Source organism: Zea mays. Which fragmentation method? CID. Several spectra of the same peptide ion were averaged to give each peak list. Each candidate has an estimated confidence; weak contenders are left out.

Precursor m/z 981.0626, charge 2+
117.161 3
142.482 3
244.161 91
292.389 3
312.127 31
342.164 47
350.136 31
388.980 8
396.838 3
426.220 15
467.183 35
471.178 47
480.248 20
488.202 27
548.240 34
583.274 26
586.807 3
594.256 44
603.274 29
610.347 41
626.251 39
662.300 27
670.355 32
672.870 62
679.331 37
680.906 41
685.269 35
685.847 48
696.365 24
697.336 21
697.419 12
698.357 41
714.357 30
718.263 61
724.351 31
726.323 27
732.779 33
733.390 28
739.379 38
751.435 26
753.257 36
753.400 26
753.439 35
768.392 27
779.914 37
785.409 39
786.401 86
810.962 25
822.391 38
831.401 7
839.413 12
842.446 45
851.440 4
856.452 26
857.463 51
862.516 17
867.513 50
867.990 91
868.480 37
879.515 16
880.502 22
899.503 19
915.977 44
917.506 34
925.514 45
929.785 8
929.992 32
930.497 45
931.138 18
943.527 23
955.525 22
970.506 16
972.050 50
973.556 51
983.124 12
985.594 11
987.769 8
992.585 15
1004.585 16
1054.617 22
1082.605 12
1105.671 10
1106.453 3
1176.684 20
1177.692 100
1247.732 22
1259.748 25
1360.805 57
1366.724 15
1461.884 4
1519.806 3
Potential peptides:
1. LNNTGTLAALLQHELKPK, near certain, 99%
PTMs: none
Theoretical neutral mass: 1960.1106 Da
Matched intensity: 31%
Bonds covered: 11 of 17
Peaks accounted for: 244.161: y2, 786.401: b15-H2O++, 1360.805: y12, 972.050: precursor-H2O++, 867.513: y16++, 342.164: b3, 915.977: y17-NH3++, 680.906: y12++, 785.409: b8, 714.357: b7, 768.392: b8-NH3, 583.274: b6-H2O, 751.435: y6, 856.452: b9, 696.365: b7-H2O, 1054.617: a11, 1247.732: y11, 697.336: b7-NH3, 1176.684: y10, 899.503: b17-NH3++, 879.515: y7, 992.585: y8, 839.413: b9-NH3, 1082.605: b11, 1105.671: y9, 1461.884: y13